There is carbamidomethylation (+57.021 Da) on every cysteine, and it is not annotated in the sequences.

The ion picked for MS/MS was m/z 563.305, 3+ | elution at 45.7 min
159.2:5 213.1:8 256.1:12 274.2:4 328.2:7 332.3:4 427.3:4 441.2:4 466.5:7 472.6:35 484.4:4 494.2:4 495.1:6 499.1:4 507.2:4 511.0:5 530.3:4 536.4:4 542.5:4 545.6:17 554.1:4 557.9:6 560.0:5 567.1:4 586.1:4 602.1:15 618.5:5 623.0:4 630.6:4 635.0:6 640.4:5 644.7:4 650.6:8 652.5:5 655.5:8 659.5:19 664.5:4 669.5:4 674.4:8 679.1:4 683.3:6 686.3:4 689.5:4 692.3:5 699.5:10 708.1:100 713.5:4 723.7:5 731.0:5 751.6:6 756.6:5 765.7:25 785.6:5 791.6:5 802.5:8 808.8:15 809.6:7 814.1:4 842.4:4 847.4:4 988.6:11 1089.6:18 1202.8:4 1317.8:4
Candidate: ASDPDITWQTLKGKK, 99%
Modifications: none
Formula: C75H122N20O24
Calculated mass: 1686.8941 Da
Intensity explained: 58%
Bond coverage: 10 of 14
Precursor neutral mass: 1686.893 Da
Peak assignments:
  256.1 b3-H2O
  274.2 b3
  332.3 y3
  472.6 y12+++
  545.6 y9++
  602.1 y10++
  650.6 y11-H2O++
  659.5 y11++
  674.4 y6
  679.1 b12++
  708.1 y12++
  765.7 y13++
  802.5 y7
  808.8 y14++
  988.6 y8
  1089.6 y9
  1202.8 y10
  1317.8 y11

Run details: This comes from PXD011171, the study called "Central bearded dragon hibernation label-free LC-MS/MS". Species: Pogona vitticeps. The study profiles transcriptome and proteome changes across the hibernation season in a reptile, the central bearded dragon. Brain, heart and skeletal muscle were taken from three male animals per time point; proteomics compared late hibernation with 2 months post-arousal using label-free quantification. Enzymatic digestion was performed using trypsin. Analysis was carried out on Orbitrap Fusion Lumos. MS2 resolution: low (0.5 m/z tolerance).